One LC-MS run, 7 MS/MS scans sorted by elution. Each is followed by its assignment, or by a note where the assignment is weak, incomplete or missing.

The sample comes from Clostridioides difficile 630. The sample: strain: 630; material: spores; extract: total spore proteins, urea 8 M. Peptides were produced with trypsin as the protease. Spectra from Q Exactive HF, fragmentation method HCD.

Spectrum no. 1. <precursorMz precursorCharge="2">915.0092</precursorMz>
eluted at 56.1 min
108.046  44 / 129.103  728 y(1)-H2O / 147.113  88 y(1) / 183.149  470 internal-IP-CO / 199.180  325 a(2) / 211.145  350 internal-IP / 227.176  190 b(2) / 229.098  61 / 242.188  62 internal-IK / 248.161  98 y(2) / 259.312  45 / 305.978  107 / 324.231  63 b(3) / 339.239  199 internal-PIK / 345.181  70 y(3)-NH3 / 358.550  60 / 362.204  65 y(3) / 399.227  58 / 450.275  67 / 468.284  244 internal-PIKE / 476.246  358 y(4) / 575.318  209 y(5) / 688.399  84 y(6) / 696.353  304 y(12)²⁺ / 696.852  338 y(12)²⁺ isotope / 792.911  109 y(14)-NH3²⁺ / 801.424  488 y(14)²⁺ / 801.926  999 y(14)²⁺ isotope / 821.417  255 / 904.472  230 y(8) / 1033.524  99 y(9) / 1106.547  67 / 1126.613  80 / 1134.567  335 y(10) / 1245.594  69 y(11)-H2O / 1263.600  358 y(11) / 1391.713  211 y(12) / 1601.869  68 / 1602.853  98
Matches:
* LIPIKETESEIVNNTK via the M+1 peak (very high, 99%)
Molecular formula: C80H138N20O28

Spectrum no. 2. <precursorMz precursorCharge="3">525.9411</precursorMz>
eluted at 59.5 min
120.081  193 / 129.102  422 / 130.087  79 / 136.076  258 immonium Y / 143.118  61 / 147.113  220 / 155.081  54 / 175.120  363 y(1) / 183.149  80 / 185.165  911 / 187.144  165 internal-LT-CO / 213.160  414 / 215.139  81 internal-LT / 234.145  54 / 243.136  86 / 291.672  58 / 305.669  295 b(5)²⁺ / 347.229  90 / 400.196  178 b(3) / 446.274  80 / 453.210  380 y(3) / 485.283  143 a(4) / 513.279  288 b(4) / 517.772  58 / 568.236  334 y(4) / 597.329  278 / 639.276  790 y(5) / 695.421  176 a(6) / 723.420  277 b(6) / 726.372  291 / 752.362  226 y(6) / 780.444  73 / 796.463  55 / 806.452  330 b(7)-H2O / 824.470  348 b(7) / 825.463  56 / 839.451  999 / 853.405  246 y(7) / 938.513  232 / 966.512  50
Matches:
* [Carbamidomethyl]-GERIPLTIADYDR (low, 55%)
* GE[Carbamidomethyl]RIPLTIADYDR (very low, 10%)
Positional isomers that this scan does not fully resolve.

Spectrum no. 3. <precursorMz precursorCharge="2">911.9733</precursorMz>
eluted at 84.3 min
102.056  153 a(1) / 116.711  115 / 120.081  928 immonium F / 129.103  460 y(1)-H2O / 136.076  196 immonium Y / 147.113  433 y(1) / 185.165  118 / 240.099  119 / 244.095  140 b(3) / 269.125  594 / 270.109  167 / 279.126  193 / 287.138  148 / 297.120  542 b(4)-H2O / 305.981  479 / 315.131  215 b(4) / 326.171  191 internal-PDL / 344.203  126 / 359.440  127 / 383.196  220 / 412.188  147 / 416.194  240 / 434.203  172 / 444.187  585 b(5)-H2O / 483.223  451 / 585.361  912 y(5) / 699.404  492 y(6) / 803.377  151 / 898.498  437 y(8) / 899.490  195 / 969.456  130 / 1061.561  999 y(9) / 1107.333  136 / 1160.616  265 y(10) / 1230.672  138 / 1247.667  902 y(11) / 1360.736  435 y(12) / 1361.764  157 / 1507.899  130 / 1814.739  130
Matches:
* EGGAFLSVYAQNPDLLK via the M+1 peak (very high, 99%)
Molecular formula: C83H128N20O26

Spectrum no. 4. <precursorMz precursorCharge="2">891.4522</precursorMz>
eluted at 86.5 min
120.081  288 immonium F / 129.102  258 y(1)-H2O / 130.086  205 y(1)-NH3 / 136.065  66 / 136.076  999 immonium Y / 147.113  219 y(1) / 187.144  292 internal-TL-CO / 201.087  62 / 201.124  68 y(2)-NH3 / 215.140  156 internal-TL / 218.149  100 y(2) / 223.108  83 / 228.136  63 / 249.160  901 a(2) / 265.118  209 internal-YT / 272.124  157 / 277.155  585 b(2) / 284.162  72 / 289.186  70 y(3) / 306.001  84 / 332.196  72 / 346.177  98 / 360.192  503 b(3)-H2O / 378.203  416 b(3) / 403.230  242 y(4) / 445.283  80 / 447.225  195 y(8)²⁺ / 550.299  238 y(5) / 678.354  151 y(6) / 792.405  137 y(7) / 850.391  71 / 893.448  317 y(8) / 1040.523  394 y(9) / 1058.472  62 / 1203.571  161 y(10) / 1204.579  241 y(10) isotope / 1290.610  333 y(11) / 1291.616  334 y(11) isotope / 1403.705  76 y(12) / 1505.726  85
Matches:
* IYTLSYFTNQFNAAK via the M+1 peak (very high, 99%)
Molecular formula: C84H121N19O24

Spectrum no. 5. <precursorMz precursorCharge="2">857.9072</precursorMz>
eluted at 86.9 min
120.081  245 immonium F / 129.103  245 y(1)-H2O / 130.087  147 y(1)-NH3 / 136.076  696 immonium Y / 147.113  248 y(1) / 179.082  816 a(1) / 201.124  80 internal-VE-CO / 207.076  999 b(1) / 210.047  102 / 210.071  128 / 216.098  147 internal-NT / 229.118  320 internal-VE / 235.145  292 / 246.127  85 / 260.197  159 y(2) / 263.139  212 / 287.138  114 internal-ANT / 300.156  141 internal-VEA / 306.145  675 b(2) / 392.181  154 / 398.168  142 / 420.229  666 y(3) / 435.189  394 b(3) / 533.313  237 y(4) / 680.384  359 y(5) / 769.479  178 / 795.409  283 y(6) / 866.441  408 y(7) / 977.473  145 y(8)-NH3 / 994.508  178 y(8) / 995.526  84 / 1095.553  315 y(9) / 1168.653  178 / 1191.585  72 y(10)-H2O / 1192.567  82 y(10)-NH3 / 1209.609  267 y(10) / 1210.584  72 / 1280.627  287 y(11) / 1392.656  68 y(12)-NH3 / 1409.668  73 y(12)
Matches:
* [Carbamyl]-YVEANTQADFIC[Carbamidomethyl]LK (high, 90%)
Molecular formula: C75H115N19O25S

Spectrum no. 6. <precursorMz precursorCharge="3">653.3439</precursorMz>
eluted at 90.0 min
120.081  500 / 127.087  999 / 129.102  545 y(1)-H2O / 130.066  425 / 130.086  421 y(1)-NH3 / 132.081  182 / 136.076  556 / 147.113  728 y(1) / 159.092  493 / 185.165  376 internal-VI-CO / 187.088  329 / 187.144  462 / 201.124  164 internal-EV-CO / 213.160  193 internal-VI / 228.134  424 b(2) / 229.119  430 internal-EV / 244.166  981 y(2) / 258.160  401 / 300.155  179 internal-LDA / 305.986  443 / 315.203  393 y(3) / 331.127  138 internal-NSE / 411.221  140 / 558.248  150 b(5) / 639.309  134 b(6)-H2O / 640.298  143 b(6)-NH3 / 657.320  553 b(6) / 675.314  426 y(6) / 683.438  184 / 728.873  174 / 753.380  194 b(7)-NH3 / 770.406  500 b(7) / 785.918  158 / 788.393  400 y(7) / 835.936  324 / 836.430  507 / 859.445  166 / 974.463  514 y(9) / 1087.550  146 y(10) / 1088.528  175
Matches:
* VQNSEVIVLDALNMDAPK via the M+2 peak (very high, 99%)
Molecular formula: C84H142N22O29S

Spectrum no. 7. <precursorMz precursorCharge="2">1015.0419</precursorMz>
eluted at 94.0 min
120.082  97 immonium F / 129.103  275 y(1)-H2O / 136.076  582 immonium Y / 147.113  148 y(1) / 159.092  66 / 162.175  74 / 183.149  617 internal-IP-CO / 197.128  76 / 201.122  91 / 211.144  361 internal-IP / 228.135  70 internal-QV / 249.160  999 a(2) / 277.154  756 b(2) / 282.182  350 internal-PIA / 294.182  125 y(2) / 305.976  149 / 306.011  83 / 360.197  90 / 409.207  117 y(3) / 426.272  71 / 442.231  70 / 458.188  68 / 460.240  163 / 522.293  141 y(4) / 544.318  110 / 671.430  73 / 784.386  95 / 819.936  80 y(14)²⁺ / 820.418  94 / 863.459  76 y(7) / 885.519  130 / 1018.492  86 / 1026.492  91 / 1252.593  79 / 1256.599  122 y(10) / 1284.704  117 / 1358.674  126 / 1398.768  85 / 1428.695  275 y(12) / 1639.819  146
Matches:
* YIIPIATTEYNQVIDFK via the M+1 peak (very high, 99%)
Molecular formula: C96H146N20O28